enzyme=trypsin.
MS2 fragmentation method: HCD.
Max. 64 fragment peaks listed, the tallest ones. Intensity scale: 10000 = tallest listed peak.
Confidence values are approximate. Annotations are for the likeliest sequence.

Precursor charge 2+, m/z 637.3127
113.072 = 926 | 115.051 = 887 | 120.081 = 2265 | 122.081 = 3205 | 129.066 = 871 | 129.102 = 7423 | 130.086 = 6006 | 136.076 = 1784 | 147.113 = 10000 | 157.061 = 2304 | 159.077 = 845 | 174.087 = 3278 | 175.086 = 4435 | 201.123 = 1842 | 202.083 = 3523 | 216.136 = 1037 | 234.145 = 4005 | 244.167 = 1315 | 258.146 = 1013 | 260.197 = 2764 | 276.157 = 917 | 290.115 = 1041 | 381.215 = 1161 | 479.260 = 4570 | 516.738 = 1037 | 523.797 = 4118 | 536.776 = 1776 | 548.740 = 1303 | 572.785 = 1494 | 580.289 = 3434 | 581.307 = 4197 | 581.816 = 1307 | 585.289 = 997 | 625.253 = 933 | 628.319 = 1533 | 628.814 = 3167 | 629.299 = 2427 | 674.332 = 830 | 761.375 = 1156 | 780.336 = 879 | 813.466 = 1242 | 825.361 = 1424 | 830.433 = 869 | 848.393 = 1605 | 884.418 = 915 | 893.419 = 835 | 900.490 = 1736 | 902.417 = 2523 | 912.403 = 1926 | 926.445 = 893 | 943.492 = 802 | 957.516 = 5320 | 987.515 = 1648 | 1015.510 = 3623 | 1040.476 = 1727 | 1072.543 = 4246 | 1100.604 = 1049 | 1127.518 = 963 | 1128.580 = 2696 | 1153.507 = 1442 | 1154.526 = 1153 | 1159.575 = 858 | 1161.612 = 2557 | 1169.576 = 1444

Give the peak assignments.
ion	m/z
y_1 +K	147.113
y_2 +S	234.145
y_3 +F	381.215
y_6 +YRI	813.466
y_7 +S	900.490
y_8 +G	957.516
y_8 2+	479.260
y_9 +D	1072.543
y_9 2+	536.776
y_10 +S	1159.575
y_10 2+	580.289
b_2 +NS	202.083
b_7	780.336
b_8 +I	893.419
b_9 +F	1040.476
b_10 +S	1127.518
y_1-H2O	129.102
y_1-NH3	130.086
y_2-H2O	216.136
a_2	174.087
precursor-H2O 2+	628.319
Imm-F	120.081
Imm-Y	136.076

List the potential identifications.
NSDGSYRIFSK [almost certain]

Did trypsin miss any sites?
Cleavage did not occur after R7; the total is 1.

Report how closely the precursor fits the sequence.
Error +0.8 ppm vs. calculated m/z 637.3122.

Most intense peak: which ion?
The peak at m/z 147.113 belongs to y_1, i.e. the last residue (K), charge 1+.

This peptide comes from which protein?
Plasma membrane calcium-transporting ATPase 1 (ATP2B1, P20020), residues 591 to 601.